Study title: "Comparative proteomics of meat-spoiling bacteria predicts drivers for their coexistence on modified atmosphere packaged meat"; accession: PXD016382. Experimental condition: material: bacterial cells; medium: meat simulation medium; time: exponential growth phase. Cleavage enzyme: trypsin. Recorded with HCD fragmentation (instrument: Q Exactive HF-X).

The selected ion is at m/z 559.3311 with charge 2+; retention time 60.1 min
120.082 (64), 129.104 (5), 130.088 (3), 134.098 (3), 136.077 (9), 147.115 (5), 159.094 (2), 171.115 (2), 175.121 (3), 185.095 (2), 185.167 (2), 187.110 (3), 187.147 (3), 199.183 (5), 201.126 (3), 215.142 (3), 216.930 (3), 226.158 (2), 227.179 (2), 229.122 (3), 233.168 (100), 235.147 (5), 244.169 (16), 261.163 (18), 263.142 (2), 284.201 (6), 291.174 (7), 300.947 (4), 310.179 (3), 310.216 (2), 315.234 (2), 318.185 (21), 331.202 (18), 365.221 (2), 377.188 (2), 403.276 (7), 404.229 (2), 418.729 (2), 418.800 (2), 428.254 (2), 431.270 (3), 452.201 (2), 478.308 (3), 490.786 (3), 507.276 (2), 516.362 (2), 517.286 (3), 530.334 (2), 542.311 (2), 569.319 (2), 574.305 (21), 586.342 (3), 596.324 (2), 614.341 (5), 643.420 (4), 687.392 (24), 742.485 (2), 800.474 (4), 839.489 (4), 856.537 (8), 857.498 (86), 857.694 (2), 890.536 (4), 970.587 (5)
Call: FIGLLGWSPK
Probability correct: 0.99
Molecular formula: C56H84N12O12; Intensity explained: 78%; Cleavage: one end was not made by the enzyme
Ions assigned:
| m/z | ion |
|---|---|
| 120.082 | imm(F) |
| 129.104 | y1-H2O |
| 130.088 | y1-NH3 |
| 147.115 | y1 |
| 159.094 | imm(W) |
| 171.115 | int(IG) |
| 185.095 | int(SP) |
| 199.183 | int(LL-CO) |
| 226.158 | y2-H2O |
| 227.179 | int(LL) |
| 233.168 | a2 |
| 244.169 | y2 |
| 261.163 | b2 |
| 284.201 | int(IGL) |
| 318.185 | b3 |
| 331.202 | y3 |
| 403.276 | a4 |
| 431.270 | b4 |
| 517.286 | y4 |
| 574.305 | y5 |
| 687.392 | y6 |
| 800.474 | y7 |
| 839.489 | y8-H2O |
| 857.498 | y8 |
| 970.587 | y9 |